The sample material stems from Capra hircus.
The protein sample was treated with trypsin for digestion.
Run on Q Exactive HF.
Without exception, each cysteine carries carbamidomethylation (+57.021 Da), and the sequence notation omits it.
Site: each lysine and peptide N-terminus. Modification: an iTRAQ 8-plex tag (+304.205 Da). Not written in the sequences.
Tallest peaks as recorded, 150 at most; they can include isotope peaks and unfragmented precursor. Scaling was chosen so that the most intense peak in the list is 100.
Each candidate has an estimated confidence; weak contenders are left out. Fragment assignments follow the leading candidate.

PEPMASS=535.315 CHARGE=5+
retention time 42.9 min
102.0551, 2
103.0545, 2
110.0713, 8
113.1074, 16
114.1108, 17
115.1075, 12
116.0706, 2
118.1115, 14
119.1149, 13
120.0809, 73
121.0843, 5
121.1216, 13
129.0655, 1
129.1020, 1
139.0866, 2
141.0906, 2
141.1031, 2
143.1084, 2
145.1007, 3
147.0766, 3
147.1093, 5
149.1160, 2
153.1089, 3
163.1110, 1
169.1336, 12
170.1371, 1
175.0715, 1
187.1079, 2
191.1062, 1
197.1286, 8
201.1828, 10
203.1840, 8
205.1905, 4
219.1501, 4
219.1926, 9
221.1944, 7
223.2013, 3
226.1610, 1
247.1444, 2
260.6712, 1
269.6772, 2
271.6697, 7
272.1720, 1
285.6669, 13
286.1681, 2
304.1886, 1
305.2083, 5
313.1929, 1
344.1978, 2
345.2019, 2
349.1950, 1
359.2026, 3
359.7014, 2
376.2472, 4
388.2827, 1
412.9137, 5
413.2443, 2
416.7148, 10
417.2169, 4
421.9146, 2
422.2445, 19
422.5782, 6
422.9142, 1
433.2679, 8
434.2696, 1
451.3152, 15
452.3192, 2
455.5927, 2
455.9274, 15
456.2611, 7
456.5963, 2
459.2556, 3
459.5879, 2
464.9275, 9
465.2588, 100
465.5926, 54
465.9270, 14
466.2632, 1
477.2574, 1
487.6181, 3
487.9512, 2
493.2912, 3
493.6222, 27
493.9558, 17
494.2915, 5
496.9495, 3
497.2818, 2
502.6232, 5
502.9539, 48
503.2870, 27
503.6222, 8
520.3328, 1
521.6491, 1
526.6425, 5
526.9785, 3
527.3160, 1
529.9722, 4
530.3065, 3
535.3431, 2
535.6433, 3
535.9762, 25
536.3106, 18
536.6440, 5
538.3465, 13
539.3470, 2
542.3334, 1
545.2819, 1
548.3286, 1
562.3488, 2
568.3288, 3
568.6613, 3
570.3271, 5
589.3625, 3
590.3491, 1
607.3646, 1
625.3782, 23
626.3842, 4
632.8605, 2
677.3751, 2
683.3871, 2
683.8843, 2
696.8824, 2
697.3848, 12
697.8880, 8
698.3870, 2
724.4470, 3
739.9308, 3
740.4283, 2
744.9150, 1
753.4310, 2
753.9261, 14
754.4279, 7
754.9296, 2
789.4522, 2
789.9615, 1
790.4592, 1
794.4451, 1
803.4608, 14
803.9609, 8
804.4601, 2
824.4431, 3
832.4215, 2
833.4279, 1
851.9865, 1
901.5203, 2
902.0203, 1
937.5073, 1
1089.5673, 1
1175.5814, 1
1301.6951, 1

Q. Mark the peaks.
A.
102.06: imm E
110.07: imm H
113.11: reporter
114.11: reporter
115.11: reporter
118.11: reporter
119.11: reporter
121.12: reporter
147.08: internal SS-CO
169.13: internal VP-CO
170.14: internal VP-CO isotope
175.07: internal SS
187.11: internal VS
197.13: internal VP
219.15: internal VF-CO
226.16: y1 2+
247.14: internal VF
260.67: y2-H2O 2+
269.68: y2 2+
285.67: b3 2+
286.17: b3 2+ isotope
304.19: y3-H2O 2+
305.21: cleaved tag
313.19: y3 2+
344.20: internal PVF
359.20: b4 2+
359.70: b4 2+ isotope
376.25: b1
416.71: b5 2+
417.22: b5 2+ isotope
422.24: b6 3+
422.58: b6 3+ isotope
422.91: b6 3+ 2nd isotope
433.27: b2
434.27: b2 isotope
451.32: y1
452.32: y1 isotope
465.26: b7 3+
465.59: b7 3+ isotope
465.93: b7 3+ 2nd isotope
466.26: b7 3+ 3rd isotope
502.95: b8 3+
503.29: b8 3+ isotope
503.62: b8 3+ 2nd isotope
520.33: y2-H2O
538.35: y2
539.35: y2 isotope
542.33: a3
548.33: internal DK
562.35: internal KE
568.33: b10 3+
568.66: b10 3+ isotope
570.33: b3
607.36: y3-H2O
625.38: y3
626.38: y3 isotope
632.86: b6 2+
677.38: internal DKE
697.38: b7 2+
697.89: b7 2+ isotope
698.39: b7 2+ 2nd isotope
724.45: y4
744.92: b8-H2O 2+
753.93: b8 2+
754.43: b8 2+ isotope
754.93: b8 2+ 2nd isotope
790.46: internal DKEI
803.46: b9 2+
803.96: b9 2+ isotope
804.46: b9 2+ 2nd isotope
824.44: internal FDKE
832.42: b5
833.43: b5 isotope
851.99: b10 2+
901.52: b11 2+
902.02: b11 2+ isotope

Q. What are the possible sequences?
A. AGHFDKEIVPVFVSSK (prob. 0.99)

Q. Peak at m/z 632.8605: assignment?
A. The annotation at m/z 632.8605 is b6 2+, which stands for the first 6 residues (AGHFDK), charge 2+.

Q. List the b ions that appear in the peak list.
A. b1, b2, b3, b4, b5, b6, b7, b8, b9, b10 and b11.